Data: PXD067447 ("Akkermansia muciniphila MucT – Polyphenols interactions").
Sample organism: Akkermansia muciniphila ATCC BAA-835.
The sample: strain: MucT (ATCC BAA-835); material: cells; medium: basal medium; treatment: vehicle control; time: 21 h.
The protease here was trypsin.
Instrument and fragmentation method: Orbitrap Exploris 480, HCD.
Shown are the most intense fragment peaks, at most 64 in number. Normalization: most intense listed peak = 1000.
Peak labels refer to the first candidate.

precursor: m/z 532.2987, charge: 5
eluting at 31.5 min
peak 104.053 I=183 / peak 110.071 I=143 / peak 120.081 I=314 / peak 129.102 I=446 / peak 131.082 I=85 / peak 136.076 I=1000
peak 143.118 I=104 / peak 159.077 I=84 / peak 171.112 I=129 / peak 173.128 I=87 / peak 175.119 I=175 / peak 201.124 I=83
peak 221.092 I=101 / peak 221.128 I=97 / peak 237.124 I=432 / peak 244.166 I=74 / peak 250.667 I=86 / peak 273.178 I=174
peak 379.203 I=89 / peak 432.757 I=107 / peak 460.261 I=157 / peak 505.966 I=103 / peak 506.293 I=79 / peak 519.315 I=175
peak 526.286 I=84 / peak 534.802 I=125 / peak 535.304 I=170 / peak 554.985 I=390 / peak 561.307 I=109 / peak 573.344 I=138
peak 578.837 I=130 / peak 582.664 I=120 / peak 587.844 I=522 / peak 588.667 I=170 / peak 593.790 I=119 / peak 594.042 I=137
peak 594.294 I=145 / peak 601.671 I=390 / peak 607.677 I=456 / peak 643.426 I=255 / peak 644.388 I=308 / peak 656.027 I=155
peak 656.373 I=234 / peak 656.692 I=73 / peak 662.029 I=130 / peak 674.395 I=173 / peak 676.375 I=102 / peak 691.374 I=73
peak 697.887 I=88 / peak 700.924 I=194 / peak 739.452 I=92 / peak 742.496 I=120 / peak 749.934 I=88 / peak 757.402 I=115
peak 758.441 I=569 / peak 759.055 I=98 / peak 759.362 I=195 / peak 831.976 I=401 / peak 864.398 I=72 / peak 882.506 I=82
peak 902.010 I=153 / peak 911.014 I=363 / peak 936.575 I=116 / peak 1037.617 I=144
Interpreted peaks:
175.119	y1
643.426	y5
742.496	y6
936.575	y8
1037.617	y9
519.315	y9++
587.844	y10++
644.388	y11++
700.924	y12++
758.441	y13++
505.966	y13+++
831.976	y14++
554.985	y14+++
882.506	y15++
588.667	y15+++
911.014	y16++
607.677	y16+++
662.029	y17+++
460.261	b4
573.344	b5
674.395	b6
578.837	y10-H2O++
749.934	y13-NH3++
902.010	y16-H2O++
656.373	b6-H2O
131.082	GT-CO internal
159.077	GT internal
173.128	TV-CO internal
201.124	TV internal
221.092	YG internal
104.053	immonium M
110.071	immonium H
120.081	immonium F
136.076	immonium Y
Proposed sequence: MKTVITYGTFDLLHTGHVNLLKR - high
Precursor error: +1.8 ppm
Matched intensity: 65%
Cleavages seen: 15 of 22
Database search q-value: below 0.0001
Species: Akkermansia muciniphila